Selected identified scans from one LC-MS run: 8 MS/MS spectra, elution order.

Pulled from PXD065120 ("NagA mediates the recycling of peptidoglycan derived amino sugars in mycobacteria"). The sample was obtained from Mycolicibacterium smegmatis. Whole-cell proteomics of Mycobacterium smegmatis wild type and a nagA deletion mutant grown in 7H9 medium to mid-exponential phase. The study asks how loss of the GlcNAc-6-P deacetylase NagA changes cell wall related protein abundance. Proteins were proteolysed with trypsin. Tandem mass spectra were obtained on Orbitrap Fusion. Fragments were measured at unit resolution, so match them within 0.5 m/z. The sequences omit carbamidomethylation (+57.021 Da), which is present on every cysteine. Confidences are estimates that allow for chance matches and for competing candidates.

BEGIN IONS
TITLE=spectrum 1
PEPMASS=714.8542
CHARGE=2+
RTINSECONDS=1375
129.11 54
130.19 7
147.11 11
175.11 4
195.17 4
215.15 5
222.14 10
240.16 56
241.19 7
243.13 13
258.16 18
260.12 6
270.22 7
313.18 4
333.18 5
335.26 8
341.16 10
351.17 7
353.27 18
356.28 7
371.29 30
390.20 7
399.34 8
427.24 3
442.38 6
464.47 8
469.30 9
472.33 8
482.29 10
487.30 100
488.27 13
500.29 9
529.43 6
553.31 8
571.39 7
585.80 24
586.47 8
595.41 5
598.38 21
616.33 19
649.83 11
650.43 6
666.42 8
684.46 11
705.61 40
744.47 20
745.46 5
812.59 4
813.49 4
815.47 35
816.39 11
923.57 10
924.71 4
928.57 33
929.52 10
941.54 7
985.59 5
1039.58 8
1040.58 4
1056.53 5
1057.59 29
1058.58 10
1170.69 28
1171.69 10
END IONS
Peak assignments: 175.11 -> y1, 390.20 -> y3, 985.59 -> y9, 1056.53 -> y10, 585.80 -> y11++, 649.83 -> y12++, 260.12 -> b2, 616.33 -> b6, 1039.58 -> b10, 258.16 -> y2-H2O, 243.13 -> b2-NH3, 356.28 -> b3-NH3, 427.24 -> b4-NH3, 598.38 -> b6-H2O, 705.61 -> precursor-H2O++, 1040.58 -> b10 isotope
Leading candidate: MQIATAATNHNTR
Confidence: 99%
Mods: none
Elemental formula: C57H97N21O20S
Calculated mass: 1427.6939 Da
Cleavages seen: 7 of 12
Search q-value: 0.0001

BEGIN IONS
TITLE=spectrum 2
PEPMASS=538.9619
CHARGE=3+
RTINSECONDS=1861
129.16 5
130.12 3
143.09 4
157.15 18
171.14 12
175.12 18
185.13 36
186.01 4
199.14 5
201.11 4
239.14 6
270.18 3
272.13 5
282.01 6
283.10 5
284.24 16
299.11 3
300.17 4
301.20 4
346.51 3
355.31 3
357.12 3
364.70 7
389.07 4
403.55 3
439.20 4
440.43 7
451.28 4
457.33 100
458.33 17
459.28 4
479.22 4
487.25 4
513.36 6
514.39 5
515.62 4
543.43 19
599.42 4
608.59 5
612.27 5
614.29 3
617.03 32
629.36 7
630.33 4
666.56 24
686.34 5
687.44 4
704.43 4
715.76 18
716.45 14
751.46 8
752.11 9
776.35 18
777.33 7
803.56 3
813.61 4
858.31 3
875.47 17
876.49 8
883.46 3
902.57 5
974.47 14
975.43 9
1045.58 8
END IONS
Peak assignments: 175.12 -> y1, 457.33 -> y4, 364.70 -> y6++, 479.22 -> y9++, 543.43 -> y11++, 617.03 -> y12++, 666.56 -> y13++, 715.76 -> y14++, 751.46 -> y15++, 185.13 -> b2, 284.24 -> b3, 883.46 -> y8-NH3, 355.31 -> a4, 157.15 -> a2 or y1-H2O, 458.33 -> y4 isotope
Leading candidate: IAVVFGAGGDRDPGKR
Confidence: 99%
Mods: none
Elemental formula: C70H115N23O21
Calculated mass: 1613.8638 Da
Cleavages seen: 9 of 15
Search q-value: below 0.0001

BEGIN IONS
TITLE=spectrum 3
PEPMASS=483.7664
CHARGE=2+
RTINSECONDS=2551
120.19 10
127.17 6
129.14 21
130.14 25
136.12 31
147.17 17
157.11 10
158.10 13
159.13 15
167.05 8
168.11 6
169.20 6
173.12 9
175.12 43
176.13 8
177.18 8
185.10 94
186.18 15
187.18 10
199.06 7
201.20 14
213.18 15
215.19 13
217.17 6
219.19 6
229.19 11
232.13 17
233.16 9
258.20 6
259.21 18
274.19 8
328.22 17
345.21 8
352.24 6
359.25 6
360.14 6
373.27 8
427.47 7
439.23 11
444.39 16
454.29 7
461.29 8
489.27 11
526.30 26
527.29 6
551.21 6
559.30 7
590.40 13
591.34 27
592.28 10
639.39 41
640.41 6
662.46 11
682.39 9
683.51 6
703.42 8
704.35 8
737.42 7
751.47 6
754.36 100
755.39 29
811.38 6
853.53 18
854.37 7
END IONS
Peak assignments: 175.12 -> y1, 439.23 -> y3, 526.30 -> y4, 639.39 -> y5, 754.36 -> y6, 853.53 -> y7, 213.18 -> b2, 328.22 -> b3, 157.11 -> y1-H2O, 158.10 -> y1-NH3, 258.20 -> y2-H2O, 259.21 -> y2-NH3, 737.42 -> y6-NH3, 185.10 -> a2, 136.12 -> Y immonium, 527.29 -> y4 isotope, 640.41 -> y5 isotope, 755.39 -> y6 isotope, 854.37 -> y7 isotope
Leading candidate: LVDLSYTR
Confidence: 99%
Mods: none
Elemental formula: C43H71N11O14
Calculated mass: 965.5182 Da
Cleavages seen: 6 of 7
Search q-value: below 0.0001

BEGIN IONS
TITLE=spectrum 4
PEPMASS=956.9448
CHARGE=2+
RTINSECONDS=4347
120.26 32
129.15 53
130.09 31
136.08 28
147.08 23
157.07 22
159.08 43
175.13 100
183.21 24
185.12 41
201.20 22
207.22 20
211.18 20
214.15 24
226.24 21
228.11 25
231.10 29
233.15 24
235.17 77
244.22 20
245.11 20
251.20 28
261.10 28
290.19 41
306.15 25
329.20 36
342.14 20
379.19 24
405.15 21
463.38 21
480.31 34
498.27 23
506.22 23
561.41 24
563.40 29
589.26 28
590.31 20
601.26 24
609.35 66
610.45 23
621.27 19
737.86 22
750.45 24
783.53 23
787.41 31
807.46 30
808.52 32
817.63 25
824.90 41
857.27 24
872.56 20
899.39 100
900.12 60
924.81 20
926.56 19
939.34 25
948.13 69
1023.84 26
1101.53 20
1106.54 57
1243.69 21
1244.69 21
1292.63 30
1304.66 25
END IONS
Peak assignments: 175.13 -> y1, 480.31 -> y4, 609.35 -> y5, 1106.54 -> y10, 1292.63 -> y12, 899.39 -> y15++, 621.27 -> b4, 807.46 -> b6, 1304.66 -> b11, 157.07 -> y1-H2O, 244.22 -> y2-H2O, 245.11 -> y2-NH3, 261.10 -> b2-H2O, 251.20 -> a2, 948.13 -> precursor-H2O++, 120.26 -> F immonium, 136.08 -> Y immonium, 159.08 -> W immonium, 610.45 -> y5 isotope
Leading candidate: DYWRGEPATLDEFASR
Confidence: 90%
Mods: none
Elemental formula: C85H121N23O28
Calculated mass: 1911.8751 Da
Cleavages seen: 6 of 15
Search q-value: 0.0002

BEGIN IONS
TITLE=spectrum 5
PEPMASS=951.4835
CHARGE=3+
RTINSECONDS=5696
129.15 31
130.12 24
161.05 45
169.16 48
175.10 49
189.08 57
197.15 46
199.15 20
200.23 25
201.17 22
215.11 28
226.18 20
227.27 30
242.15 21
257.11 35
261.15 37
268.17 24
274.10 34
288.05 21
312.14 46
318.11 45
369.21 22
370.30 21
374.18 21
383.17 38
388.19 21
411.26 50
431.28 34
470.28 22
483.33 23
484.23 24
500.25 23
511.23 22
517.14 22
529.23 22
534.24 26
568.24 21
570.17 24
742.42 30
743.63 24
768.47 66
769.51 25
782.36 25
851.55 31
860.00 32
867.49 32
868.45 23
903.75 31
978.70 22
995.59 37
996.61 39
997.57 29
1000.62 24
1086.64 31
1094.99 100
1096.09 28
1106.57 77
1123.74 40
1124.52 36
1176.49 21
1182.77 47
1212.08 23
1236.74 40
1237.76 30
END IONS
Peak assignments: 175.10 -> y1, 274.10 -> y2, 411.26 -> y3, 768.47 -> y7, 867.49 -> y8, 995.59 -> y9, 1123.74 -> y10, 1236.74 -> y11, 860.00 -> y16++, 903.75 -> y17++, 996.61 -> y19++, 1094.99 -> y21++, 1212.08 -> y23++, 189.08 -> b2, 318.11 -> b3, 431.28 -> b4, 1086.64 -> b21++, 500.25 -> b5-H2O, 161.05 -> a2, 1106.57 -> y10-NH3 or a11, 769.51 -> y7 isotope, 868.45 -> y8 isotope, 1237.76 -> y11 isotope
Leading candidate: GMEISFPVADSPQSAVLQQVSNGVHVR
Confidence: 99%
Mods: none
Elemental formula: C123H198N36O40S
Calculated mass: 2851.4287 Da
Cleavages seen: 16 of 26
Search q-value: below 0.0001

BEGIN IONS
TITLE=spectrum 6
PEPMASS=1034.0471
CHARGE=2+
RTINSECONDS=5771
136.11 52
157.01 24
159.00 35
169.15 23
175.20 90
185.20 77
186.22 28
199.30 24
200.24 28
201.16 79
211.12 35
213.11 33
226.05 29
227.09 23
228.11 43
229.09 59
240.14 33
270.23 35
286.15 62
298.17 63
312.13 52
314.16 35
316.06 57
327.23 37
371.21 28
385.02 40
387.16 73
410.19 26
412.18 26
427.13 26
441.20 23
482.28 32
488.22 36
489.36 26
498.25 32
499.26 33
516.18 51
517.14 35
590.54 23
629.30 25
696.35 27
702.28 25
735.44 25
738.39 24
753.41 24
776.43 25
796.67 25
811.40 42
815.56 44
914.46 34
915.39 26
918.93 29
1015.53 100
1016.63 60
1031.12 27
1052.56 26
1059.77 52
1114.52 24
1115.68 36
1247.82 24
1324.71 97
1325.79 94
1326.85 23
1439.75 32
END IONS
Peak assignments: 815.56 -> y6, 914.46 -> y7, 1015.53 -> y8, 1114.52 -> y9, 1324.71 -> y11, 776.43 -> y13++, 316.06 -> b3, 387.16 -> b4, 516.18 -> b5, 629.30 -> b6, 1052.56 -> b10, 157.01 -> y1-H2O, 298.17 -> b3-H2O, 498.25 -> b5-H2O, 488.22 -> a5, 175.20 -> y1 or a2, 1016.63 -> y8 isotope, 1325.79 -> y11 isotope
Leading candidate: DSIAEINPLVTVNLHEFR
Confidence: 99%
Mods: none
Elemental formula: C92H147N25O29
Calculated mass: 2066.0797 Da
Cleavages seen: 9 of 17
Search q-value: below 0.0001

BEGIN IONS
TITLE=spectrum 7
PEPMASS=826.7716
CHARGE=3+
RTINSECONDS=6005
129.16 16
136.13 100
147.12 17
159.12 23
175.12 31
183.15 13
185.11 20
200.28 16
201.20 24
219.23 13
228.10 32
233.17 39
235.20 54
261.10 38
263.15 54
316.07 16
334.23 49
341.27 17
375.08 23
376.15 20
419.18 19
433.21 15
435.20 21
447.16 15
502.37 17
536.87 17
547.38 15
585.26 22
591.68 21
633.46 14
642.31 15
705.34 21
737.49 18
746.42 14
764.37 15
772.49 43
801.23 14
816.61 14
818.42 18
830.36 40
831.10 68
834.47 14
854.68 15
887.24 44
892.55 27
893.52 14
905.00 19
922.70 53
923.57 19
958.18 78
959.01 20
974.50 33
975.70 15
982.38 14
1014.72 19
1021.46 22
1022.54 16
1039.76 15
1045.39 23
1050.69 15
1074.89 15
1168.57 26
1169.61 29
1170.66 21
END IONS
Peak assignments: 175.12 -> y1, 435.20 -> y3, 633.46 -> y5, 764.37 -> y6, 1168.57 -> y10, 585.26 -> y10++, 263.15 -> b2, 334.23 -> b3, 433.21 -> b4, 746.42 -> y6-H2O, 316.07 -> b3-H2O, 235.20 -> a2, 642.31 -> b6-H2O or y11++, 136.13 -> Y immonium
Leading candidate: VYAVLNLYPYNPGHLMVVPYR
Confidence: 99%
Mods: none
Elemental formula: C119H176N28O28S
Calculated mass: 2477.2930 Da
Cleavages seen: 8 of 20
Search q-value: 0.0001

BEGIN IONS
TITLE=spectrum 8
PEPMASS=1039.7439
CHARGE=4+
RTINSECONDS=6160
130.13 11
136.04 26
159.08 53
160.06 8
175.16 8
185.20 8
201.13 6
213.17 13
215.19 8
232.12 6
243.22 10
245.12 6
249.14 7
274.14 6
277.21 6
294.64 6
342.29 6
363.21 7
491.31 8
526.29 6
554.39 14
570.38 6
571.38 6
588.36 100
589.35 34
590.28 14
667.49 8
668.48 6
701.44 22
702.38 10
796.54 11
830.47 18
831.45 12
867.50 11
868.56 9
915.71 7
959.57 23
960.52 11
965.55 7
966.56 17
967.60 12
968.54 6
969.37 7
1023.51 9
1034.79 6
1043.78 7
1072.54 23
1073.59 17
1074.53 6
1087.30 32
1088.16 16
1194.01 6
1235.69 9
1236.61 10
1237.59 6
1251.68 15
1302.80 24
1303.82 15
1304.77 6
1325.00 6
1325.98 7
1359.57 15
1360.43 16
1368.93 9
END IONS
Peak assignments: 175.16 -> y1, 232.12 -> y2, 363.21 -> y3, 491.31 -> y5, 588.36 -> y6, 294.64 -> y6++, 701.44 -> y7, 830.47 -> y8, 959.57 -> y9, 245.12 -> b2, 554.39 -> b5, 667.49 -> b6, 796.54 -> b7, 867.50 -> b8, 966.56 -> b9, 1023.51 -> b10, 1043.78 -> b20++, 215.19 -> y2-NH3, 570.38 -> y6-H2O, 571.38 -> y6-NH3, 526.29 -> a5, 1235.69 -> y11 or b12, 136.04 -> Y immonium, 159.08 -> W immonium, 589.35 -> y6 isotope, 702.38 -> y7 isotope, 831.45 -> y8 isotope, 960.52 -> y9 isotope, 967.60 -> b9 isotope
Leading candidate: MLTHAIEAVGPDVLANTHQSGGGEDFSWYLEEIPGAMGR
Confidence: 99%
Mods: none
Elemental formula: C182H275N49O59S2
Calculated mass: 4154.9466 Da
Cleavages seen: 16 of 38
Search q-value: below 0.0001